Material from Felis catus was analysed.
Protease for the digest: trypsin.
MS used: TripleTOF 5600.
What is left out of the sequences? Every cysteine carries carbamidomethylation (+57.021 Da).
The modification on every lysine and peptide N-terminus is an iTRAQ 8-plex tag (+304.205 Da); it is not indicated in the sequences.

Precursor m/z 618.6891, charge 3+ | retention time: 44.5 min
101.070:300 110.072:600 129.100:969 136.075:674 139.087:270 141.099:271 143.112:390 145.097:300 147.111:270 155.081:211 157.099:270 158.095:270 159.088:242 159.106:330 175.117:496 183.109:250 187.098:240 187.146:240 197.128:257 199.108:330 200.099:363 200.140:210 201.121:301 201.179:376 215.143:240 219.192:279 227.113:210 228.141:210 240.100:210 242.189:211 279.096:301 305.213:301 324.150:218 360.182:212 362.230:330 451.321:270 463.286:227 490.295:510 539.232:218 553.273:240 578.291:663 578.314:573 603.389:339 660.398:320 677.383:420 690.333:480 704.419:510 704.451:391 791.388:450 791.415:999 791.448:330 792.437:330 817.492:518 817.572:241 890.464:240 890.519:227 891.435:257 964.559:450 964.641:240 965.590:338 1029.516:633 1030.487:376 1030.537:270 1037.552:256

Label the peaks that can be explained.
{"y1 +R": 175.117, "y4 +LTT": 490.295, "y5 +I": 603.389, "y6 +T": 704.419, "y8 +FI": 964.559, "b1 +G": 362.230, "b2 +T": 463.286, "b3 +D": 578.314, "b4 +V": 677.383, "b5 +N": 791.415, "b7 +VF": 1037.552, "y1-NH3": 158.095, "y3-NH3": 360.182, "whole tag": 305.213}

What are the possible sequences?
GTDVNVFITILTTR (99%)

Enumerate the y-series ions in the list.
y1, y4, y5, y6 and y8.

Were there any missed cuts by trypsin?
No, none.

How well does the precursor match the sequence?
The calculated m/z is 618.6928, so the error is -6.0 ppm.